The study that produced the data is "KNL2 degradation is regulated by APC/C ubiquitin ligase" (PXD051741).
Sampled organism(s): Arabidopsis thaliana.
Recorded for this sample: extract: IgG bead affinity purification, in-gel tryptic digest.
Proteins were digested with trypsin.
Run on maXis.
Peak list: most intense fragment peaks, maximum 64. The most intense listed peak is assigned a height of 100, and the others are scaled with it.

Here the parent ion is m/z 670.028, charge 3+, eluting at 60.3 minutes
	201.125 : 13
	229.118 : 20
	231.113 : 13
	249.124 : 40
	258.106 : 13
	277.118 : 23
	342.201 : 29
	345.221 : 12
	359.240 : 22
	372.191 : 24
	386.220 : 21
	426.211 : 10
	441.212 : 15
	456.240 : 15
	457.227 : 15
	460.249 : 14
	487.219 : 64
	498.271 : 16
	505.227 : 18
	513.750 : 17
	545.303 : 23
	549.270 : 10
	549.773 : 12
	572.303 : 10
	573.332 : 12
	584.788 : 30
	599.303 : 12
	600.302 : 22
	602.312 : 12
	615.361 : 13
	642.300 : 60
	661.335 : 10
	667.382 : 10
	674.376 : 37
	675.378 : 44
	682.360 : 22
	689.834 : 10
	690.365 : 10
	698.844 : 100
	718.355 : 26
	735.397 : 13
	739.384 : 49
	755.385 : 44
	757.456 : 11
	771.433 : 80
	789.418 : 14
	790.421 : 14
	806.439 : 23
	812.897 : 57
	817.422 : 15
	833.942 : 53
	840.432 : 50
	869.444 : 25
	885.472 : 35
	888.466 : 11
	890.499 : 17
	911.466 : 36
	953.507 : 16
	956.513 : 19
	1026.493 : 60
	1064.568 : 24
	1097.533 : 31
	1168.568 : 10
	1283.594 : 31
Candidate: DLLSTEPSASHLLLAVADR - 90%
Calculated monoisotopic mass: 2007.0637 Da; Matched intensity: 12%; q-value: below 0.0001; Observed mass: 2007.062 Da
Ion assignments:
460.249	y(4)
757.456	y(7)
675.378	y(13)(2+)
790.421	y(15)(2+)
833.942	y(16)(2+)
229.118	b(2)
342.201	b(3)
201.125	a(2)